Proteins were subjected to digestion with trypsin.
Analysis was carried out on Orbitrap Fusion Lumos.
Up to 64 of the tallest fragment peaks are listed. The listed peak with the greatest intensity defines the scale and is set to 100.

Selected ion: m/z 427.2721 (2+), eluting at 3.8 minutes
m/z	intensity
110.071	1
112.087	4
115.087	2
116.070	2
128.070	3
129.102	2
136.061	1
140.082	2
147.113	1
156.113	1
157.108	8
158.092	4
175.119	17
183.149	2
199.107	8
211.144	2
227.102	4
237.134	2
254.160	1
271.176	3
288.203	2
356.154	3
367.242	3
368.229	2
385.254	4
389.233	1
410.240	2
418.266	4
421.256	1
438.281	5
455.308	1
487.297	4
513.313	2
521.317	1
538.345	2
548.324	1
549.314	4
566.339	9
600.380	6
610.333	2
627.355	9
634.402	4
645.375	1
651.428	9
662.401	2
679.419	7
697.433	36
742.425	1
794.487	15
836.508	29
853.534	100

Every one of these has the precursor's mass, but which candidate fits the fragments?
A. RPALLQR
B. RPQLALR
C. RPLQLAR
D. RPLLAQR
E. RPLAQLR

Answer E: RPLAQLR.

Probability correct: 99%
Fragment assignments:
112.087: immonium R-NH3
157.108: y1-H2O
158.092: y1-NH3
175.119: y1
237.134: b2-NH3
254.160: b2
271.176: y2-NH3
288.203: y2
367.242: b3
410.240: int(PLAQ)
418.266: p-H2O²⁺
421.256: b4-NH3
438.281: b4
487.297: y4
538.345: a5
548.324: b5-H2O
549.314: b5-NH3
566.339: b5
600.380: y5
651.428: a6
662.401: b6-NH3
679.419: b6
697.433: y6
853.534: p